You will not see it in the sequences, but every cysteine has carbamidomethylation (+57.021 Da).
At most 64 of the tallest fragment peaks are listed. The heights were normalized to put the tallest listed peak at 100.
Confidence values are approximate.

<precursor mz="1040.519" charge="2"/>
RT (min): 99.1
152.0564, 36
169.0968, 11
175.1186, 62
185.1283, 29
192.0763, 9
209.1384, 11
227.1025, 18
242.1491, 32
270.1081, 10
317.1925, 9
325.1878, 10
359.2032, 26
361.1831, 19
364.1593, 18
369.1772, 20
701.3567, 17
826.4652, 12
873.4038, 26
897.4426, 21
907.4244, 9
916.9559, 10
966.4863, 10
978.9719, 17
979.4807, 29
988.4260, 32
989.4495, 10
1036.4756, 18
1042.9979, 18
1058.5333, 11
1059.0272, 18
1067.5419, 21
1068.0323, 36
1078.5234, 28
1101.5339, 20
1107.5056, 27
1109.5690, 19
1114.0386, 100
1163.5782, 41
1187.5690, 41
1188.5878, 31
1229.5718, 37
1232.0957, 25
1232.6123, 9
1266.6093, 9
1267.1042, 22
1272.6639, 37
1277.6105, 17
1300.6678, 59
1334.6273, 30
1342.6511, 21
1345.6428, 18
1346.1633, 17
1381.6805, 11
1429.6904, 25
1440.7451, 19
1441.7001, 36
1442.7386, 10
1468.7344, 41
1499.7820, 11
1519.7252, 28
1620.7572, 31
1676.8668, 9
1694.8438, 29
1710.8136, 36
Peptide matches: {"AGLQPGDVLGAIN[Deamidated]GDQVDSPR": "99%"}
Mods: deamidation on N13; Share of listed intensity explained: 21%; Bonds covered: 9 of 20; Source protein: Periplasmic serine protease, DO/DeqQ family (SPO0514, Q5LW29); Protein positions: 410-430; Protein's organism: Ruegeria pomeroyi; Measured neutral mass: 2079.023 Da
Peak labels:
152.0564, 36 [?]
169.0968, 11 [?]
175.1186, 62 [y1]
185.1283, 29 [?]
192.0763, 9 [?]
209.1384, 11 [?]
227.1025, 18 [?]
242.1491, 32 [b3]
270.1081, 10 [internal PGD]
317.1925, 9 [?]
325.1878, 10 [?]
359.2032, 26 [y3]
361.1831, 19 [?]
364.1593, 18 [?]
369.1772, 20 [internal PGDV]
701.3567, 17 [y6]
826.4652, 12 [?]
873.4038, 26 [y8]
897.4426, 21 [?]
907.4244, 9 [?]
916.9559, 10 [?]
966.4863, 10 [?]
978.9719, 17 [?]
979.4807, 29 [?]
988.4260, 32 [y9]
989.4495, 10 [?]
1036.4756, 18 [?]
1042.9979, 18 [?]
1058.5333, 11 [?]
1059.0272, 18 [?]
1067.5419, 21 [?]
1068.0323, 36 [?]
1078.5234, 28 [?]
1101.5339, 20 [?]
1107.5056, 27 [?]
1109.5690, 19 [?]
1114.0386, 100 [?]
1163.5782, 41 [?]
1187.5690, 41 [?]
1188.5878, 31 [?]
1229.5718, 37 [y12]
1232.0957, 25 [?]
1232.6123, 9 [?]
1266.6093, 9 [?]
1267.1042, 22 [?]
1272.6639, 37 [?]
1277.6105, 17 [?]
1300.6678, 59 [?]
1334.6273, 30 [?]
1342.6511, 21 [y13]
1345.6428, 18 [?]
1346.1633, 17 [?]
1381.6805, 11 [?]
1429.6904, 25 [?]
1440.7451, 19 [?]
1441.7001, 36 [?]
1442.7386, 10 [?]
1468.7344, 41 [?]
1499.7820, 11 [?]
1519.7252, 28 [?]
1620.7572, 31 [?]
1676.8668, 9 [?]
1694.8438, 29 [?]
1710.8136, 36 [y17]

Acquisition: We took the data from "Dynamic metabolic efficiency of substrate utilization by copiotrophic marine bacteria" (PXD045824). The study covers Alteromonas macleodii and Ruegeria pomeroyi DSS-3. Sample details: strain: DSS-3; material: cells; medium: glucose + acetate. The sample was digested using trypsin. Data acquired on Orbitrap Fusion.